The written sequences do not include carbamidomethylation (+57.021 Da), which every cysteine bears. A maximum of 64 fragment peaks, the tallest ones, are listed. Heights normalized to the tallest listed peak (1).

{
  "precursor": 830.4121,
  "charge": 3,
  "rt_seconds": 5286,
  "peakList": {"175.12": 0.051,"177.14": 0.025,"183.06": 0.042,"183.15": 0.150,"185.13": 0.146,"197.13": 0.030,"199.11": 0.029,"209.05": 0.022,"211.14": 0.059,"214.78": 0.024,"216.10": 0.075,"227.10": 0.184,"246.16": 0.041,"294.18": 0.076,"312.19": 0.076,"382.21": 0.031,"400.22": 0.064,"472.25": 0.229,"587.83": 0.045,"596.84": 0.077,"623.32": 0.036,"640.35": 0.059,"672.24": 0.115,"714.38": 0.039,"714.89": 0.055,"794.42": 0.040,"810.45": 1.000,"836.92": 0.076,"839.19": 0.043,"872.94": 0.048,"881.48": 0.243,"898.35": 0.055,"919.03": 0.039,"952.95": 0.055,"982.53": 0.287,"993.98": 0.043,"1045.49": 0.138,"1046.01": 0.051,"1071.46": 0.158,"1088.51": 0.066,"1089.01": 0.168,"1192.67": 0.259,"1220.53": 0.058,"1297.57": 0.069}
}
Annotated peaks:
* 175.12 = y1
* 183.15 = internal PL-CO
* 185.13 = b2
* 199.11 = internal PE-CO
* 211.14 = internal PL
* 216.10 = internal SQ
* 227.10 = internal PE
* 246.16 = y2
* 294.18 = internal PLT-H2O
* 312.19 = internal PLT
* 382.21 = b4-H2O
* 400.22 = b4
* 472.25 = y4
* 587.83 = y11-H2O++
* 596.84 = y11++
* 810.45 = y7
* 881.48 = y8
* 982.53 = y9
* 1071.46 = b11
* 1192.67 = y11
* 1297.57 = b13
Likeliest peptide: ALSQPEDGSGEPEPLTAPLQPEAR (90%)
Modified residues: none
Molecular formula: C106H169N29O40
Calculated monoisotopic mass: 2488.2082 Da
Mass error: +2.5 ppm
From protein: Isoform 2 of E3 ubiquitin-protein ligase AMFR (Amfr, Q9R049-2)
Order taken from the database: A1-L2, S3-Q4, P5-E11, P12-E13, P14-L15, P18-Q20, P21-E22

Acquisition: The sample was taken from Mus musculus. Experimental condition: strain: MC38; tumor type: colorectal cancer; extract: membrane-enriched fraction. Proteolysis: trypsin. Fragmentation was carried out by HCD, with Q Exactive as the instrument.